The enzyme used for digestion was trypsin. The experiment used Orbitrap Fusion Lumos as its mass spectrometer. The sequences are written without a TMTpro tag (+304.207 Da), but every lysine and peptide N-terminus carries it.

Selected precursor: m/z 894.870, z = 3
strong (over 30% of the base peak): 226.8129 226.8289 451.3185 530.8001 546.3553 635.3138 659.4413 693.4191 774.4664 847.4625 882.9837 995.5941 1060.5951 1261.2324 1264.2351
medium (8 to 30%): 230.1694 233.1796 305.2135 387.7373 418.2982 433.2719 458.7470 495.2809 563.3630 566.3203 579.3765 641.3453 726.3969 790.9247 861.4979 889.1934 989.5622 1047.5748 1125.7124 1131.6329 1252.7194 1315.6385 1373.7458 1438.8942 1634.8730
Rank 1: GALIDSQAAIEALKNQK [99%]
PTMs: only the fixed ones; Elemental formula: C100[13C]21H207N25[15N]6O35; Calculated monoisotopic mass: 2681.5898 Da; Intensity explained: 39%; Cleavages seen: 14 of 16; Measured neutral mass: 2681.588 Da; Stretches of unproven order: G1-A2, A12-L13
Fragment matches:
305.2135  cleaved tag
433.2719  b2
451.3185  y1
546.3553  b3
563.3630  y4²⁺
579.3765  y2
659.4413  b4
693.4191  y3
774.4664  b5
861.4979  b6
889.1934  precursor-NH3³⁺
989.5622  b7
995.5941  b14²⁺
1060.5951  b8
1125.7124  y4
1131.6329  b9
1373.7458  b11
1438.8942  y7
Likely interfering peptide: HIEYSLPHVAELALGGTAVGTGLNTHPEYAR, 4+, precursor 895.22. Ions: y5 635.3138, b4 847.4625, b6 1047.5748, y12 1315.6385